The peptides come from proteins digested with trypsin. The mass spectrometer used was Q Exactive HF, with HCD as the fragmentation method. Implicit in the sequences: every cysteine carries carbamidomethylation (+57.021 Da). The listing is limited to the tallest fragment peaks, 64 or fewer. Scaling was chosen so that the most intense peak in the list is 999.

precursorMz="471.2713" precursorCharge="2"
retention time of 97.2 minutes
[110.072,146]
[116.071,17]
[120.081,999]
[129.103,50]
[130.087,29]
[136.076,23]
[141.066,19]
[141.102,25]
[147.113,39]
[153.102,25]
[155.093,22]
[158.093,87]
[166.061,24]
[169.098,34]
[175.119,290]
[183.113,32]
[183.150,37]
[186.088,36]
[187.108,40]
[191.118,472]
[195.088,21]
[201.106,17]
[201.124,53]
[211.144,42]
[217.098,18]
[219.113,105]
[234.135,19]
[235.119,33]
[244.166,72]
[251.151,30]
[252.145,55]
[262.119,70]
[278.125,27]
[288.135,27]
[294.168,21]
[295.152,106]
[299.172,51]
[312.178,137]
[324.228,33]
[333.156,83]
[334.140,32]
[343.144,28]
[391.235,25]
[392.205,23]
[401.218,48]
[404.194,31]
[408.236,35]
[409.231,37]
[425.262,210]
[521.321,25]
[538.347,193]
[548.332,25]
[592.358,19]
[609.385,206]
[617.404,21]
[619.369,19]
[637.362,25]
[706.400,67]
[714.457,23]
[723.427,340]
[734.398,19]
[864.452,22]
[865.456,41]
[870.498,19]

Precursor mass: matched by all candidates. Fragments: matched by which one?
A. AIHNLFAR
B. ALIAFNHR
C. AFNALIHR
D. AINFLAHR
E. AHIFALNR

Chosen: C (AFNALIHR). Series b and y, matched ions: 2 for A, 3 for B, 10 for C, 4 for D and 2 for E.

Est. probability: 0.99
Explained peaks: y(1) = 175.119 | y(2) = 312.178 | y(3) = 425.262 | y(4) = 538.347 | y(5) = 609.385 | y(6) = 723.427 | y(7) = 870.498 | b(2) = 219.113 | b(3) = 333.156 | b(4) = 404.194 | y(1)-NH3 = 158.093 | y(2)-H2O = 294.168 | y(2)-NH3 = 295.152 | y(3)-NH3 = 408.236 | y(4)-NH3 = 521.321 | y(5)-NH3 = 592.358 | y(6)-NH3 = 706.400 | a(2) = 191.118 | internal NA = 186.088 | internal IH = 251.151 | internal FN = 262.119 | internal NAL = 299.172 | imm H = 110.072 | imm F = 120.081